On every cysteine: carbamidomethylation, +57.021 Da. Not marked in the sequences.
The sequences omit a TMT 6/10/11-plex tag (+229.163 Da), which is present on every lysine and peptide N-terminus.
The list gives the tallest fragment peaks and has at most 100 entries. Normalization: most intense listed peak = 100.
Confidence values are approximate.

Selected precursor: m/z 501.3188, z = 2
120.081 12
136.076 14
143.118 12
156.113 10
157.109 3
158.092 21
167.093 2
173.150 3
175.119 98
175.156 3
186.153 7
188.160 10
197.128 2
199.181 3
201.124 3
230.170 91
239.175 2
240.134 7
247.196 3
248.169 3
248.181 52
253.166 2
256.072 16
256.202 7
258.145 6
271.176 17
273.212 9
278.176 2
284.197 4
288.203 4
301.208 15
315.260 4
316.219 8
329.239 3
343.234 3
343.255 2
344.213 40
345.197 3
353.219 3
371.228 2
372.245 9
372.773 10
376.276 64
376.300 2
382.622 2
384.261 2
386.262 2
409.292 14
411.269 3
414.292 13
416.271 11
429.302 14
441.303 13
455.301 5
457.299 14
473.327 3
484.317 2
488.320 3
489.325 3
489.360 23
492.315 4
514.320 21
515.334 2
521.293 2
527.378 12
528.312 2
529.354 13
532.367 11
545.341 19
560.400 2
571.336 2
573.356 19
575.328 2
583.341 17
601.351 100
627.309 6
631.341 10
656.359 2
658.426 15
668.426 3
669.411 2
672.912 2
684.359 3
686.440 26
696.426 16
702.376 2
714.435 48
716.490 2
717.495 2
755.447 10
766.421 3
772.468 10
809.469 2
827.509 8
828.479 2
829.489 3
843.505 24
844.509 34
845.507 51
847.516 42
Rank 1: NIGSLLR, highly likely, 85% or NIGSIIR, less likely, 10%
The I/L forms fit the peaks equally well.
Precursor mass error: -0.2 ppm; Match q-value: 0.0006; Stretches of unproven order: none
Fragment annotation (best match): 157.109 is y1-H2O | 158.092 is y1-NH3 | 175.119 is y1 | 230.170 is whole tag | 240.134 is int(IGS-H2O) | 258.145 is int(IGS) | 271.176 is y2-NH3 | 288.203 is y2 | 316.219 is a1 | 344.213 is b1 | 371.228 is int(IGSL) | 384.261 is y3-NH3 | 429.302 is a2 | 457.299 is b2 | 488.320 is y4 | 492.315 is p-H2O++ | 514.320 is b3 | 528.312 is y5-NH3 | 545.341 is y5 | 573.356 is a4 | 583.341 is b4-H2O | 601.351 is b4 | 658.426 is y6 | 686.440 is a5 | 696.426 is b5-H2O | 714.435 is b5

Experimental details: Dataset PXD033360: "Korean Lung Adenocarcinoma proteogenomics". The sample material stems from Homo sapiens. enzyme=trypsin. Fragmentation by HCD; spectra measured on Q Exactive.